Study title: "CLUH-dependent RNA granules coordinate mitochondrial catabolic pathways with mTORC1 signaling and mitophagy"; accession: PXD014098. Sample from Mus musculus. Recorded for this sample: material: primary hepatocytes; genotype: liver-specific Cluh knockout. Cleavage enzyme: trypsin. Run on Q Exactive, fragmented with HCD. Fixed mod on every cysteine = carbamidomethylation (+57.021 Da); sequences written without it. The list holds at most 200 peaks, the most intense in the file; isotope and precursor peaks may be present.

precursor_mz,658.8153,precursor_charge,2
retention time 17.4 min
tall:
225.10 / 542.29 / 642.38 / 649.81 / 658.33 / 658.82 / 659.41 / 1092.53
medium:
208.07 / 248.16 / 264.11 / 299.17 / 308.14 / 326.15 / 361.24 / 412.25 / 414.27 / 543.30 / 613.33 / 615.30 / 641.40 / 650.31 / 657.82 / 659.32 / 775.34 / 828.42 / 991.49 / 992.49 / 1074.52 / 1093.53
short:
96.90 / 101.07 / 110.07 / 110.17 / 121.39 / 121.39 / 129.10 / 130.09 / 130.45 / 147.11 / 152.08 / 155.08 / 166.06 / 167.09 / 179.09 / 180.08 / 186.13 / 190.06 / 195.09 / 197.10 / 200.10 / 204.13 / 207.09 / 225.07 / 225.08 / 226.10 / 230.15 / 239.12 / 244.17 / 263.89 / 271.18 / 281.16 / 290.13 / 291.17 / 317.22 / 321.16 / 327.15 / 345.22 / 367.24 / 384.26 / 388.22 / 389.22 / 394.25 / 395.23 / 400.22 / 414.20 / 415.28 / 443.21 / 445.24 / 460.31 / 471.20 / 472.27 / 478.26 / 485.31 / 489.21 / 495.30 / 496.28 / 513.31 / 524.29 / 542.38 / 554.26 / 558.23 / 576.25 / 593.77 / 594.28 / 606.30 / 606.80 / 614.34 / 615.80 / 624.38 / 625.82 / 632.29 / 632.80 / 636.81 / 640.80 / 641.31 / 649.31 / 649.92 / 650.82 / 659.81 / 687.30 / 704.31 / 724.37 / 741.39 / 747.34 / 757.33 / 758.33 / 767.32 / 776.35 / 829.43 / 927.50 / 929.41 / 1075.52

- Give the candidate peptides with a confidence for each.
  SHTYSQAPGPSGK
Posterior probability: 0.99

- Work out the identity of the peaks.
  147.11 -> y1 +K, 204.13 -> y2 +G, 291.17 -> y3 +S, 388.22 -> y4 +P, 445.24 -> y5 +G, 542.29 -> y6 +P, 613.33 -> y7 +A, 741.39 -> y8 +Q, 828.42 -> y9 +S, 991.49 -> y10 +Y, 1092.53 -> y11 +T, 615.30 -> y12++ +H, 225.10 -> b2 +SH, 326.15 -> b3 +T, 489.21 -> b4 +Y, 576.25 -> b5 +S, 704.31 -> b6 +Q, 775.34 -> b7 +A, 929.41 -> b9 +PG, 129.10 -> y1-H2O, 130.09 -> y1-NH3, 186.13 -> y2-H2O, 524.29 -> y6-H2O, 724.37 -> y8-NH3, 1074.52 -> y11-H2O, 606.30 -> y12-H2O++, 207.09 -> b2-H2O, 308.14 -> b3-H2O, 471.20 -> b4-H2O, 558.23 -> b5-H2O, 757.33 -> b7-H2O, 197.10 -> a2, 747.34 -> a7, 649.81 -> precursor-H2O++, 658.82 -> precursor++, 155.08 -> internal PG, 200.10 -> internal QA, 239.12 -> internal HT, 101.07 -> Q immonium, 110.07 -> H immonium, 226.10 -> b2 M+1, 327.15 -> b3 M+1, 543.30 -> y6 M+1, 606.80 -> y12-H2O++ M+1, 614.34 -> y7 M+1, 615.80 -> y12++ M+1, 650.31 -> precursor-H2O++ M+1, 650.82 -> precursor-H2O++ M+2, 659.32 -> precursor++ M+1, 758.33 -> b7-H2O M+1, 829.43 -> y9 M+1, 992.49 -> y10 M+1, 1075.52 -> y11-H2O M+1, 1093.53 -> y11 M+1

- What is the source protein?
  Hydroxyacid-oxoacid transhydrogenase, mitochondrial (Adhfe1, Q8R0N6), residues 27 to 39.

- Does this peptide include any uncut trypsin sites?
  No missed cleavages.

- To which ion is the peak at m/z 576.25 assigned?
  m/z 576.25 is labelled b5, which refers to the first 5 residues (SHTYS), charge 1+.

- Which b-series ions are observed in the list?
  b2, b3, b4, b5, b6, b7 and b9.